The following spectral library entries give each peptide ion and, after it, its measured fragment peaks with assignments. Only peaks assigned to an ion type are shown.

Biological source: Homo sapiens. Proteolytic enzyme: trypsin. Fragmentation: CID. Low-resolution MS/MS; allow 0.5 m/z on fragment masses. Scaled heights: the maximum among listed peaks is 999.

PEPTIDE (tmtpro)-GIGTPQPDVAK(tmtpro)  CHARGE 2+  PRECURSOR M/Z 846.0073
362.37 141 b1
447.36 70 a2
451.33 319 y1
475.38 245 b2
522.45 260 y2
532.45 171 b3
605.44 139 a4
615.47 101 b4-H2O
621.53 497 y3
633.52 937 b4
634.56 100 b4 13C
833.62 474 y5
834.59 84 y5 13C
837.23 258 p-H2O++
858.64 273 b6
859.57 83 b6 13C
1058.75 999 y7
1059.68 172 y7 13C
1070.70 363 b8
1071.70 72 b8 13C
1159.82 88 y8
1169.78 172 b9
1216.84 251 y9
1240.88 172 b10
1329.96 65 y10
Confidence: very strong, 99%

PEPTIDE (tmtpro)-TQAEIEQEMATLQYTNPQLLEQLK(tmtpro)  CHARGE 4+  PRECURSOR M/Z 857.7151
451.42 853 y1
452.44 82 y1 13C
564.48 319 y2
565.36 73 y2 13C
636.89 213 y8++
675.48 63 y3-NH3
683.03 201 b9++
692.57 154 y3
694.06 320 y9++
718.57 215 b10++
744.61 356 y10++
816.46 999 b12-H2O++
821.51 136 y4
825.84 478 b12++
847.50 61 b5
880.72 104 b13-H2O++
890.22 588 y12++
934.69 85 y5
946.51 83 y13++
971.26 946 b14++
976.70 88 b6
988.20 144 y14-H2O++
997.27 113 y14++
1012.86 73 b15-H2O++
1021.73 449 b15++
1069.55 140 b16-H2O++
1078.82 111 b16++
1247.96 178 b19++
1304.26 72 b20++
1435.82 68 b10
Confidence: very strong, 99%